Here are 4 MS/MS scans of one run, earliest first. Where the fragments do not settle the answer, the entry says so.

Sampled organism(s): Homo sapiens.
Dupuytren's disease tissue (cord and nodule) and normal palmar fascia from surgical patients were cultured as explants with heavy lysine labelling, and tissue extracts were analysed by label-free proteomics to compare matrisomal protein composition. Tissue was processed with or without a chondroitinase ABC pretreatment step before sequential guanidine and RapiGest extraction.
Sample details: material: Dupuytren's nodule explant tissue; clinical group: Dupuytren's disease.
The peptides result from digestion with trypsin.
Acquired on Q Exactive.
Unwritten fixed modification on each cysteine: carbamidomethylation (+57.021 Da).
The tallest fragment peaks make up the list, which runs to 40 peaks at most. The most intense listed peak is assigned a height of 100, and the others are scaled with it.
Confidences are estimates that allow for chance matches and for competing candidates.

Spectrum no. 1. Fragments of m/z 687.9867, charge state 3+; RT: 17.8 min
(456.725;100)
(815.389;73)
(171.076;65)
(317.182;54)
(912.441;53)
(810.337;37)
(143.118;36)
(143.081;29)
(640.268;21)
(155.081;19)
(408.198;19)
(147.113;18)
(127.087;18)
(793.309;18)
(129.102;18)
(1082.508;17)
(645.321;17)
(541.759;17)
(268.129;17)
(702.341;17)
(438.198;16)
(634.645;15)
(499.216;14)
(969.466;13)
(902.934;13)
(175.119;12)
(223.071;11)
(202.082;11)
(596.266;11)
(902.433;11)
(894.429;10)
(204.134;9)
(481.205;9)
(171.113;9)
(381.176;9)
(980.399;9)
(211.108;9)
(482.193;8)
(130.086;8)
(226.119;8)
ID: GLP(+15.99)GPP(+15.99)GSNGNP(+15.99)GPP(+15.99)GPSGSP(+15.99)GK - less likely, 30%
Fragment annotation: 147.11 (y1) | 204.13 (y2) | 317.18 (y3) | 645.32 (y7) | 702.34 (y8) | 815.39 (y9) | 408.20 (y9++) | 912.44 (y10) | 456.73 (y10++) | 969.47 (y11) | 1082.51 (y12) | 541.76 (y12++) | 171.11 (b2) | 129.10 (y1-H2O) | 130.09 (y1-NH3) | 894.43 (y10-H2O) | 143.12 (a2) | 127.09 (internal-GP-CO) | 143.08 (internal-P(+15.99)G-CO) | 155.08 (internal-GP) | 171.08 (internal-P(+15.99)G) | 202.08 (internal-SN) | 211.11 (internal-PP(+15.99)) | 268.13 (internal-P(+15.99)GP) | 381.18 (internal-P(+15.99)GPP(+15.99)) | 438.20 (internal-P(+15.99)GPP(+15.99)G) | 499.22 (internal-P(+15.99)GPSGS)

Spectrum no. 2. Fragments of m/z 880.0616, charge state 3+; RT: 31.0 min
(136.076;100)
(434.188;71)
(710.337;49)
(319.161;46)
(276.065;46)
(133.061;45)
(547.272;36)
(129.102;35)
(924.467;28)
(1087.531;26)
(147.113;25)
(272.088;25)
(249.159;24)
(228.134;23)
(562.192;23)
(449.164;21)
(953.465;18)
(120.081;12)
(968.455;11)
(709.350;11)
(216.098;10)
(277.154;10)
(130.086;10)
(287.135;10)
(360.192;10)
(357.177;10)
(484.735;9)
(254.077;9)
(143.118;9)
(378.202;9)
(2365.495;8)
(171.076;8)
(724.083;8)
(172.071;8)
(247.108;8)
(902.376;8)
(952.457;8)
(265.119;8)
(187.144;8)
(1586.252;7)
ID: DCSQAMLNGDTTSGLYTIYLN(+0.98)GDK - highly likely, 90%
PTMs: deamidation on N21 | Chemical formula: C110H172N28O43S2 | Share of listed intensity explained: 72% | Order not fixed by the main ion series: D1-C2, S3-A5, M6-L15, T17-I18, G22-D23
Fragment annotation: 147.11 (y1) | 319.16 (y3) | 434.19 (y4) | 547.27 (y5) | 710.34 (y6) | 924.47 (y8) | 1087.53 (y9) | 276.07 (b2) | 562.19 (b5) | 129.10 (y1-H2O) | 130.09 (y1-NH3) | 172.07 (internal-NG) | 216.10 (internal-SQ) | 228.13 (internal-LN) | 247.11 (internal-YT-H2O) | 249.16 (internal-LY-CO) | 265.12 (internal-YT) | 277.15 (internal-LY) | 287.14 (internal-SQA) | 360.19 (internal-LYT-H2O) | 378.20 (internal-LYT) | 136.08 (immonium Y)

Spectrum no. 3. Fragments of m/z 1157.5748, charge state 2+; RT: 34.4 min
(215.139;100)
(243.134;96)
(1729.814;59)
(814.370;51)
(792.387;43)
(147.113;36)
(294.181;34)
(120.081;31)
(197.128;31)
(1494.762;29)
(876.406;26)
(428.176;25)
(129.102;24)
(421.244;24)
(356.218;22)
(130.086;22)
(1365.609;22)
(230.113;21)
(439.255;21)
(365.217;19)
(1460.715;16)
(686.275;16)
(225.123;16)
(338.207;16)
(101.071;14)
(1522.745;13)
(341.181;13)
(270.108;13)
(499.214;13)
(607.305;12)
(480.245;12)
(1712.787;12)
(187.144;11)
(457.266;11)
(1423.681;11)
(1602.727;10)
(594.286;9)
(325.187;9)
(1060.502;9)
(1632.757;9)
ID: ELLTQPGDWTLFVPTNDAFK with a sodium ion in place of a proton (+21.982 Da); the site is not settled - highly likely, 90%
Fragment annotation: 147.11 (y1) | 294.18 (y2) | 365.22 (y3) | 480.25 (y4) | 594.29 (y5) | 792.39 (y7) | 1632.76 (y14) | 1729.81 (y15) | 243.13 (b2) | 356.22 (b3) | 457.27 (b4) | 876.41 (b8) | 1423.68 (b12) | 1522.75 (b13) | 129.10 (y1-H2O) | 130.09 (y1-NH3) | 1712.79 (y15-NH3) | 225.12 (b2-H2O) | 338.21 (b3-H2O) | 439.26 (b4-H2O) | 215.14 (a2) | 1494.76 (a13) | 197.13 (internal-VP) | 230.11 (internal-TQ) | 428.18 (internal-PTND) | 499.21 (internal-PTNDA) | 101.07 (immonium Q) | 120.08 (immonium F)

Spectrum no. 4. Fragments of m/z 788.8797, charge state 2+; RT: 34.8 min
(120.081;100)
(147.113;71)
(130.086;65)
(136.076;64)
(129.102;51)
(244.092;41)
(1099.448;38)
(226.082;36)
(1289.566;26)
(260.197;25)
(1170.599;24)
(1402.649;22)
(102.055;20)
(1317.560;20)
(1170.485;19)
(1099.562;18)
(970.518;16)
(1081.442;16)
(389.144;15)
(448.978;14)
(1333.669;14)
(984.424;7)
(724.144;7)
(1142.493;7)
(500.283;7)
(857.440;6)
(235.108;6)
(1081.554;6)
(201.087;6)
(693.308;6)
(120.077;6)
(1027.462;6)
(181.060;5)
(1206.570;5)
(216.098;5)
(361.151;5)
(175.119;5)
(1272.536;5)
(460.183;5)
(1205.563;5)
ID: ENYAELLEDAFLK + a sodium ion in place of a proton (+21.982 Da) (site open) - highly likely, 90%
Fragment annotation: 147.11 (y1) | 260.20 (y2) | 857.44 (y7) | 970.52 (y8) | 1099.56 (y9) | 1170.60 (y10) | 1333.67 (y11) | 244.09 (b2) | 1099.45 (b9) | 1170.49 (b10) | 1317.56 (b11) | 129.10 (y1-H2O) | 130.09 (y1-NH3) | 1081.55 (y9-H2O) | 226.08 (b2-H2O) | 389.14 (b3-H2O) | 460.18 (b4-H2O) | 1081.44 (b9-H2O) | 102.06 (a1) | 216.10 (a2) | 1142.49 (a10) | 1289.57 (a11) | 201.09 (internal-AE) | 235.11 (internal-YA) | 120.08 (immonium F) | 136.08 (immonium Y)